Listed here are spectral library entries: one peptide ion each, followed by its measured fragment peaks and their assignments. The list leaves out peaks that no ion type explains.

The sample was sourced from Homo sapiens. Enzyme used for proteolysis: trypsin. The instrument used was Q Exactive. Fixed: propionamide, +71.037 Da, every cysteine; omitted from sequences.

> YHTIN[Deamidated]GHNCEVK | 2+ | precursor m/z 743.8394
72.081 = 4% immonium V
84.081 = 5% immonium K-NH3
86.097 = 1% immonium L/I
102.055 = 1% immonium E
110.071 = 23% immonium H
129.102 = 11% y1-H2O
130.086 = 3% y1-NH3
136.075 = 4% immonium Y
147.112 = 8% y1
195.087 = 1% GH internal
239.113 = 9% HT internal
246.181 = 7% y2
273.134 = 17% a2
301.129 = 100% b2
357.213 = 1% y3-H2O
384.166 = 11% b3-H2O
402.176 = 20% b3
486.711 = 1% y8++
497.249 = 3% b4-H2O
547.726 = 1% b9-H2O++
549.268 = 3% y4
630.287 = 1% b5
662.305 = 6% y11++
857.392 = 4% y7
920.393 = 2% b8-H2O
972.417 = 3% y8
1085.498 = 1% y9
1223.496 = 6% b10-H2O
1241.491 = 4% b10
1305.595 = 12% y11-H2O
Chance of being right: 99%